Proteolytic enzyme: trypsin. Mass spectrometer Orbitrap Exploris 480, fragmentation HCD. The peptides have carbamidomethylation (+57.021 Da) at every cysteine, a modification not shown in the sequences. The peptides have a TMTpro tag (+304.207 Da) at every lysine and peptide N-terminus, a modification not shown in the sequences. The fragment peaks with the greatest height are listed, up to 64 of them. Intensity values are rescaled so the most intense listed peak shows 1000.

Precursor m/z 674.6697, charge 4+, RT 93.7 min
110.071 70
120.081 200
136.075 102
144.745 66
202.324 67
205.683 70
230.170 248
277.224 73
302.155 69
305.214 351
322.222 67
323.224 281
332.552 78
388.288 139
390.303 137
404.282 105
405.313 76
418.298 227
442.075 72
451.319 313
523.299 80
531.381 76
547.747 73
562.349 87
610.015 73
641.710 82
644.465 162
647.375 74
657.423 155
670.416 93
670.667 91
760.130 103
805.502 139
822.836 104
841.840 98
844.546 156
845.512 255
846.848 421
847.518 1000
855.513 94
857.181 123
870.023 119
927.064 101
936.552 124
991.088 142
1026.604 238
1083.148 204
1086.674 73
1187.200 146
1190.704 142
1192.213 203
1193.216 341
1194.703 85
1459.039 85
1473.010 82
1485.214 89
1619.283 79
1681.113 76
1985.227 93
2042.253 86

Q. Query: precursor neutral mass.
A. Take the m/z, subtract 1.00728, multiply what remains by 4, and you get 2694.650 Da.

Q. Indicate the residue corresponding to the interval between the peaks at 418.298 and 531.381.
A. Here the gap is 113.083, a match for leucine or isoleucine (L/I) with its residue mass of 113.084.

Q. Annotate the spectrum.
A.
- 936.552: y6
- 805.502: y9^2
- 870.023: y10^2
- 991.088: y12^2
- 1026.604: y13^2
- 1083.148: y14^2
- 760.130: y15^3
- 418.298: b1
- 531.381: b2
- 644.465: b3
- 844.546: b5
- 1086.674: b7
- 390.303: a1
- 670.416: precursor-NH3^4
- 305.214: cleaved tag
- 670.667: precursor-NH3^4+i

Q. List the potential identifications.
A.
- ILLAELEQLKGQGKSR (confident)

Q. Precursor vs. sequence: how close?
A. Error -3.0 ppm vs. calculated m/z 674.6717.

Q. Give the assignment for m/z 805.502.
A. You are looking at y9^2 at m/z 805.502, which corresponds to the last 9 residues (QLKGQGKSR), charge 2+.